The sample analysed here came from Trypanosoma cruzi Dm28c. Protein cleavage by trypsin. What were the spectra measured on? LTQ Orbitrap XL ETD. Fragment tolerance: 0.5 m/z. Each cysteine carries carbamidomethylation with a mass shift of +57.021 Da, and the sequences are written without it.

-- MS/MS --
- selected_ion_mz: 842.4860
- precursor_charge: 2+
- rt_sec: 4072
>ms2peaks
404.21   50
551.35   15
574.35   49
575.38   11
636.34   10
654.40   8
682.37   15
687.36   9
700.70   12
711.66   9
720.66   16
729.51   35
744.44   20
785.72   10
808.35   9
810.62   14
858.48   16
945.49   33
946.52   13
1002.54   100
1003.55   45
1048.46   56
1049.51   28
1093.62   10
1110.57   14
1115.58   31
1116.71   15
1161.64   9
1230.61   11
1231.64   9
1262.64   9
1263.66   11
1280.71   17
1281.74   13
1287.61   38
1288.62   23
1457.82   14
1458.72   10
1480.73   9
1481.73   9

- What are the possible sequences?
  ILGLGDLGSNGIGISIGK
P(correct): 99%
Lower-ranked matches: none

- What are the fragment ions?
  404.21: y4; 551.35: b6-18; 574.35: y6; 575.38: y6 13C; 654.40: a7; 682.37: b7; 687.36: y7; 729.51: y16^2+; 744.44: y8; 808.35: b9-18; 858.48: y9; 945.49: y10; 946.52: y10 13C; 1002.54: y11; 1003.55: y11 13C; 1093.62: b12-17; 1110.57: b12; 1115.58: y12; 1116.71: y12 13C; 1230.61: y13; 1231.64: y13 13C; 1262.64: b14-18; 1263.66: b14-17; 1280.71: b14; 1281.74: b14 13C; 1287.61: y14; 1288.62: y14 13C; 1457.82: y16; 1458.72: y16 13C; 1480.73: b16; 1481.73: b16 13C

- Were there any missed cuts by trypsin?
  No missed sites.